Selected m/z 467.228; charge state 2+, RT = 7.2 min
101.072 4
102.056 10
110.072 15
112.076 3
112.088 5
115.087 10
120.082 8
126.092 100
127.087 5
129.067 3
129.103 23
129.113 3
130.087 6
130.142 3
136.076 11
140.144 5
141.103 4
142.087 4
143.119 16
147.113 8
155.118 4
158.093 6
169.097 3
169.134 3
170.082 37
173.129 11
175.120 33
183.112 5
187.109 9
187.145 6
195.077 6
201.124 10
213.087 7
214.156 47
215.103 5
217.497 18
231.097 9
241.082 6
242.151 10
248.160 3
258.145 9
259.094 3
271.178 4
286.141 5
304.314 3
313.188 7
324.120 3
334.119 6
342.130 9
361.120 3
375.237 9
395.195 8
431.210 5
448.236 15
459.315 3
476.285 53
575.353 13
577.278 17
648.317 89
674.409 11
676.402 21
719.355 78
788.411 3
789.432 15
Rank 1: K(+86.00)AAEC(+57.02)LR (very strong, 99%)
PTMs: malonylation on K1 and carbamidomethylation on C5; Elemental formula: C37H64N12O14S; Share of listed intensity explained: 33%; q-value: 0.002; Observed mass: 932.441 Da; Order taken from the database: C5-L6
Fragment ions:
y(5): 648.32
y(6): 719.36
y(1): 175.12
y(4): 577.28
y(3): 448.24
immonium E: 102.06
a(2): 258.15
a(1): 187.11
y(1)-NH3: 158.09
y(3)-NH3: 431.21
immonium R-NH3: 112.09
b(2): 286.14
y(2)-NH3: 271.18
internal AEC(+57.02): 361.12
immonium R: 129.11

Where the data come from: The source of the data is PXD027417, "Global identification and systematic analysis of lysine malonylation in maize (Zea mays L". Species: Zea mays. Recorded for this sample: strain: Qingnong-11; material: young leaves; time: four-leaf stage; setting: greenhouse, 25 °C; extract: anti-malonyllysine antibody enrichment of tryptic peptides. The peptides result from digestion with trypsin. The instrument in this experiment was Q Exactive Plus; ions were fragmented by HCD.